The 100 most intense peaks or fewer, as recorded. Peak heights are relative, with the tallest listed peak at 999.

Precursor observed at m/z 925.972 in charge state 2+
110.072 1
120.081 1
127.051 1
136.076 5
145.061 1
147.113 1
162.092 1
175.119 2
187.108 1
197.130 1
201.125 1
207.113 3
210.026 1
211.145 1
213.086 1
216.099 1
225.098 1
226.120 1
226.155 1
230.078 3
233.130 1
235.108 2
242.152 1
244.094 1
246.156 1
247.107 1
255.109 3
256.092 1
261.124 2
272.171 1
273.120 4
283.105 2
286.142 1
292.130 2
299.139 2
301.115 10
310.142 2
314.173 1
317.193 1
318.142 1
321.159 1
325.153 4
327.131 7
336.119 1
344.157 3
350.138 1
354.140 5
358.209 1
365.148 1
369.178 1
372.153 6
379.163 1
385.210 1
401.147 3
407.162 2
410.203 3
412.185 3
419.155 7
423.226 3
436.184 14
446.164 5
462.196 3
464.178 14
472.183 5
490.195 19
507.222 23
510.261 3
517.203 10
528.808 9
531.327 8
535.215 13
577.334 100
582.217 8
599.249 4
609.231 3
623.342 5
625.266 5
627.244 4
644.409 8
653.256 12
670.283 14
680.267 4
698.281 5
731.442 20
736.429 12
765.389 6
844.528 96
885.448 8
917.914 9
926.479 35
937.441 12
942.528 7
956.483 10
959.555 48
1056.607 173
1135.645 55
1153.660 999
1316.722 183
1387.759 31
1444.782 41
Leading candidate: YAN[Deamidated]GGAYPPDLSLITAAR
Confidence in the match: 0.80
Runners-up: none of these [0.20]
Precursor neutral mass: 1849.929 Da
Ions assigned: 175.119 y1, 246.156 y2, 317.193 y3, 531.327 y5, 644.409 y6, 731.442 y7, 844.528 y8, 959.555 y9, 1056.607 y10, 528.808 y10++, 1153.660 y11, 577.334 y11++, 1316.722 y12, 1387.759 y13, 1444.782 y14, 235.108 b2, 350.138 b3, 464.178 b5, 535.215 b6, 698.281 b7, 942.528 y9-NH3, 1135.645 y11-H2O, 446.164 b5-H2O, 517.203 b6-H2O, 680.267 b7-H2O, 207.113 a2, 436.184 a5, 507.222 a6, 670.283 a7, 201.125 int LS, 213.086 int PD, 230.078 int N[Deamidated]GG, 233.130 int YP-CO, 244.094 int AN[Deamidated]G, 261.124 int YP, 292.130 int GAY, 301.115 int AN[Deamidated]GG, 310.142 int PPD, 423.226 int PPDL, 623.342 int PPDLSL, 136.076 imm(Y)

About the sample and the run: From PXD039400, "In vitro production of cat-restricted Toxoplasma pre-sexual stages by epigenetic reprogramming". Species listed for the study: Homo sapiens and Toxoplasma gondii RH. Conditions of this sample: strain: RH AP2XII-1 mAID / AP2XI-2 mAID; material: infected human foreskin fibroblast cells; genotype: AP2XII-1 and AP2XI-2 conditional double knockdown (auxin-inducible degron); treatment: indole-3-acetic acid (AP2 depletion); time: 48 h; medium: DMEM with 10% fetal bovine serum. Protease used: trypsin. Measured on Q Exactive HF.